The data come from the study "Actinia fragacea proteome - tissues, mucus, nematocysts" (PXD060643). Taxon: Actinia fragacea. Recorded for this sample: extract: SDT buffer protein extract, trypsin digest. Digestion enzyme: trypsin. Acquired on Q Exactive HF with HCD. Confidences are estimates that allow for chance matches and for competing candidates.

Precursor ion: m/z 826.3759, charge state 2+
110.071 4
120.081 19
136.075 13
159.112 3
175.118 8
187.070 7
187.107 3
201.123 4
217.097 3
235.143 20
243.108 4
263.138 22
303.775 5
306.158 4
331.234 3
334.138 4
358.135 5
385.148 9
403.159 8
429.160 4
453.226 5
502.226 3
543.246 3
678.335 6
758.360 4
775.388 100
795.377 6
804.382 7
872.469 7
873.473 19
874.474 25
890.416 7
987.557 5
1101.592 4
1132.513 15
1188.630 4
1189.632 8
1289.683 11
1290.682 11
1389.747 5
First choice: EGFSVNQDPPQFMR - 99%
Modifications: none
Elemental formula: C72H106N20O23S
Precursor mass error: -5.3 ppm
Matched intensity: 50%
Bonds covered: 9 of 13
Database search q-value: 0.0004
Observed mass: 1650.737 Da
Order not shown by the fragments: E1-G2, S4-V5, N6-Q7, P10-Q11
Annotated peaks:
y1: 175.118
y2: 306.158
y3: 453.226
y5: 678.335
y6: 775.388
y7: 890.416
y9: 1132.513
b2: 187.070
b3: 334.138
y6-NH3: 758.360
b4-H2O: 403.159
b5-H2O: 502.226
internal-SV-CO: 159.112
internal-SV: 187.107
internal-NQ: 243.108
internal-NQD: 358.135
Imm-F: 120.081